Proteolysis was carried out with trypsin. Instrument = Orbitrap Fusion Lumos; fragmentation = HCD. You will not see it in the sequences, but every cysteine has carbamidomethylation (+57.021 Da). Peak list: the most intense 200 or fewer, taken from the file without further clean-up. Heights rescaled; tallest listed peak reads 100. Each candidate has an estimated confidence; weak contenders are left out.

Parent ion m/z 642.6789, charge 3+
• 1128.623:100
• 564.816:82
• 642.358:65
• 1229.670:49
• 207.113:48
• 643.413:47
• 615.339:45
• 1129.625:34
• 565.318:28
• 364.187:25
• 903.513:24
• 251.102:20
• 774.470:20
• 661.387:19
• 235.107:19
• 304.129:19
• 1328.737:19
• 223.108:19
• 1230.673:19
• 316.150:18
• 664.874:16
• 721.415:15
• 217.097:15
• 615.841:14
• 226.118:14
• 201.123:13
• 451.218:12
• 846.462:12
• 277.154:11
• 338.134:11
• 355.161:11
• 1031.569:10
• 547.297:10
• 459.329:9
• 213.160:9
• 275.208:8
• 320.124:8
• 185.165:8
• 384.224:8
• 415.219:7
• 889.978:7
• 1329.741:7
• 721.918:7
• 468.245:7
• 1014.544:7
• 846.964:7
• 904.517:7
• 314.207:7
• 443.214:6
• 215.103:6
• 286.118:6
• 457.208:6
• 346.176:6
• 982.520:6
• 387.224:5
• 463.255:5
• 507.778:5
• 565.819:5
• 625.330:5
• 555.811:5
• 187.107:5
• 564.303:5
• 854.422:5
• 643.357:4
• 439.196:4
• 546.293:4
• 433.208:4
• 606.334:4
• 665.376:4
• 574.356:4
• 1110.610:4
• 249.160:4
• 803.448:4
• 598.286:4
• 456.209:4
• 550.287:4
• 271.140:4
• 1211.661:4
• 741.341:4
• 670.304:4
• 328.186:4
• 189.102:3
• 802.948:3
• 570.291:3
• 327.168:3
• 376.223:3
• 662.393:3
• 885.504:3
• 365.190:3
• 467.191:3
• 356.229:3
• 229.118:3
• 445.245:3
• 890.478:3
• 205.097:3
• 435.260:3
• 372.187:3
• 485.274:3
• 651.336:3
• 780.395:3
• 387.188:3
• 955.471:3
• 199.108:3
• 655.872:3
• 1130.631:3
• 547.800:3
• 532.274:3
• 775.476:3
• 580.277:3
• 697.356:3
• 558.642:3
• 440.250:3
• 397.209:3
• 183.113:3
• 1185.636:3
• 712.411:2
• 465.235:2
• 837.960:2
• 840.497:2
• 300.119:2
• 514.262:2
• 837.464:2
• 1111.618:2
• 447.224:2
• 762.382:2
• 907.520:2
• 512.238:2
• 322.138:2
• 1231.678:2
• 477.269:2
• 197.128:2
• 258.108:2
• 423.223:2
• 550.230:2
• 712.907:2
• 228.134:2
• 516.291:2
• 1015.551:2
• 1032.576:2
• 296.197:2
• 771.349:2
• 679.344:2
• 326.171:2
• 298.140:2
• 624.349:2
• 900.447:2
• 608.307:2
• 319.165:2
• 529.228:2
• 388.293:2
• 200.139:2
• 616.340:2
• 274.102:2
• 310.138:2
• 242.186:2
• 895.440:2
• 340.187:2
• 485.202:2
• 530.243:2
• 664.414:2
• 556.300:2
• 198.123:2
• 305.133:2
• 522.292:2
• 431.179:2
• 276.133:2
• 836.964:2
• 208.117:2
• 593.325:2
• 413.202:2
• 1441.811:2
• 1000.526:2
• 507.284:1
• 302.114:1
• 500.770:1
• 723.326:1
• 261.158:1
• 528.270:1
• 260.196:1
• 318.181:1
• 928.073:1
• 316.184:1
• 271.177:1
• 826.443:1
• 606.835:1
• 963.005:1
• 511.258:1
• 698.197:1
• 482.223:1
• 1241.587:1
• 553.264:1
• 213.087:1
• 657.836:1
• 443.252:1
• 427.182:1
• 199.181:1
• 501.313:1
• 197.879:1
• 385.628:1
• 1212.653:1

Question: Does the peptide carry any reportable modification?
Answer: Negative.

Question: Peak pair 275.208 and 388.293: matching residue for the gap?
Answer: gap=113.085; residue=leucine or isoleucine (L/I); residue mass=113.084

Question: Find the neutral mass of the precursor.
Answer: (m/z − 1.00728) × 3 = 1925.015 Da.

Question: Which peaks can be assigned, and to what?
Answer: 183.113 -> internal-VT-H2O, 185.165 -> internal-LV-CO, 198.123 -> internal-PQ-CO, 199.108 -> internal-TP, 201.123 -> internal-VT, 207.113 -> a2, 208.117 -> a2+i, 213.160 -> internal-LV, 217.097 -> b2-H2O, 223.108 -> internal-SY-CO, 226.118 -> internal-PQ, 235.107 -> b2, 242.186 -> internal-LK, 249.160 -> internal-YL-CO, 251.102 -> internal-SY, 258.108 -> internal-QE, 274.102 -> internal-SDA, 275.208 -> y2, 277.154 -> internal-YL, 296.197 -> internal-LVT-H2O, 298.140 -> internal-LSD-H2O, 304.129 -> b3-H2O, 305.133 -> b3-H2O+i, 314.207 -> internal-LVT, 316.150 -> internal-LSD, 320.124 -> internal-SSY-H2O, 322.138 -> b3, 327.168 -> internal-TPQ, 338.134 -> internal-SSY, 346.176 -> internal-SYL-H2O, 355.161 -> internal-PQE, 364.187 -> internal-SYL, 365.190 -> internal-SYL+i, 376.223 -> internal-YLV, 387.188 -> internal-LSDA, 388.293 -> y3, 443.252 -> y8-H2O²⁺, 451.218 -> internal-SSYL, 456.209 -> internal-TPQE, 457.208 -> a4, 459.329 -> y4, 463.255 -> internal-SYLV, 467.191 -> b4-H2O, 468.245 -> internal-PQEL, 477.269 -> internal-YLVT, 485.202 -> b4, 507.284 -> y9-H2O²⁺, 507.778 -> y9-NH3²⁺, 516.291 -> y9²⁺, 555.811 -> y10-H2O²⁺, 556.300 -> y10-NH3²⁺, 564.816 -> y10²⁺, 565.318 -> y10²⁺+i, 565.819 -> y10²⁺+2i, 570.291 -> a5, 574.356 -> y5, 580.277 -> b5-H2O, 598.286 -> b5, 606.334 -> y11-H2O²⁺, 606.835 -> y11-H2O²⁺+i, 615.339 -> y11²⁺, 615.841 -> y11²⁺+i, 616.340 -> y11²⁺+2i, 655.872 -> y12-H2O²⁺, 661.387 -> y6, 662.393 -> y6+i, 664.874 -> y12²⁺, 665.376 -> y12²⁺+i, 670.304 -> internal-PQELSD, 679.344 -> b6-H2O, 697.356 -> b6, 712.411 -> y13-H2O²⁺, 712.907 -> y13-H2O²⁺+i, 721.415 -> y13²⁺, 721.918 -> y13²⁺+i, 774.470 -> y7, 775.476 -> y7+i, 780.395 -> b7-H2O, 802.948 -> y14²⁺, 803.448 -> y14²⁺+i, 837.464 -> y15-H2O²⁺, 837.960 -> y15-H2O²⁺+i, 846.462 -> y15²⁺, 846.964 -> y15²⁺+i, 885.504 -> y8-H2O, 889.978 -> y16²⁺, 890.478 -> y16²⁺+i, 903.513 -> y8, 904.517 -> y8+i, 1014.544 -> y9-NH3, 1015.551 -> y9-NH3+i, 1031.569 -> y9, 1032.576 -> y9+i, 1110.610 -> y10-H2O, 1111.618 -> y10-H2O+i, 1128.623 -> y10, 1129.625 -> y10+i, 1130.631 -> y10+2i, 1211.661 -> y11-H2O, 1229.670 -> y11, 1230.673 -> y11+i, 1231.678 -> y11+2i, 1328.737 -> y12, 1329.741 -> y12+i, 1441.811 -> y13

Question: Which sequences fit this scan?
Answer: FSSYLVTPQELSDALKK
Assignment confidence: 0.99

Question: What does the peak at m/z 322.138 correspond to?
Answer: The peak at m/z 322.138 is b3: the first 3 residues (FSS), charge 1+.

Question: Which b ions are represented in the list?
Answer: b2, b3, b4, b5 and b6.